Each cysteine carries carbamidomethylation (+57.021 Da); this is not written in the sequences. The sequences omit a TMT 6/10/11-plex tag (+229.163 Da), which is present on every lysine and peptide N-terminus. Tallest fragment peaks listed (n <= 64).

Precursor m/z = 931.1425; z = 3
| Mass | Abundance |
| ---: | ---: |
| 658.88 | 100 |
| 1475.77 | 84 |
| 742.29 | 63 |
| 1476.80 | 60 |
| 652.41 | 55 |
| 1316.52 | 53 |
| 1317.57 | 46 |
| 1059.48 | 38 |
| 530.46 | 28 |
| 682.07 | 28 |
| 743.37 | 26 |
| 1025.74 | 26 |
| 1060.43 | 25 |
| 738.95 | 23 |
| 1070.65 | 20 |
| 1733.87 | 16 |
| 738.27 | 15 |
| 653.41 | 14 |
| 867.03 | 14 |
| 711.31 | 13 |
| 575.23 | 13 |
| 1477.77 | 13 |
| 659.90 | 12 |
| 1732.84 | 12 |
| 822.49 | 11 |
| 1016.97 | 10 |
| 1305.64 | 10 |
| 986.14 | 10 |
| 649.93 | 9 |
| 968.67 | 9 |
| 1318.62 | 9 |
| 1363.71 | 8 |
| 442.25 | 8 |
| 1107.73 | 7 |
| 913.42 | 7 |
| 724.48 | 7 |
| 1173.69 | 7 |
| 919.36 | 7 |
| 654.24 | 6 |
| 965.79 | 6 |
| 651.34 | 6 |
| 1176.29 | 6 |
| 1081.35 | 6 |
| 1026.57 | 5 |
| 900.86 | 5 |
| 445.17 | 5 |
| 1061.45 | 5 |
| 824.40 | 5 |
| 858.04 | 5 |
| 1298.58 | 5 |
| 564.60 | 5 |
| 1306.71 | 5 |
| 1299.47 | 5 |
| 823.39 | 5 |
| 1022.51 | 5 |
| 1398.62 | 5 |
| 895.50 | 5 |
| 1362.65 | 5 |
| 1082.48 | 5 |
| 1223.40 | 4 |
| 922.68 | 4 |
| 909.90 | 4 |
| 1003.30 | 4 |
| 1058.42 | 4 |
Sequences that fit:
* IVPLP(ox)GP(ox)P(ox)GAEGLP(ox)GSP(ox)GFP(ox)GPQGDR	35%
Neutral mass: 2790.406 Da
Fragment ions:
742.29 y7
445.17 y8^2
1059.48 y10
530.46 y10^2
1316.52 y13
658.88 y13^2
1070.65 y22^2
442.25 b2
652.41 b4
822.49 b6
1305.64 b11
1362.65 b12
682.07 b12^2
1475.77 b13
738.27 b13^2
1732.84 b16
867.03 b16^2
1025.74 b19^2
1298.58 y13-H2O
649.93 y13-H2O^2
858.04 b16-H2O^2
1016.97 b19-H2O^2 or b19-NH3^2
653.41 b4+i
743.37 y7+i
1060.43 y10+i
1306.71 b11+i
1317.57 y13+i
1476.80 b13+i

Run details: Sample origin: Homo sapiens. Digestion of the proteins employed trypsin. Data were collected with CID fragmentation on Orbitrap Fusion. Fragment m/z values are accurate only to about 0.5.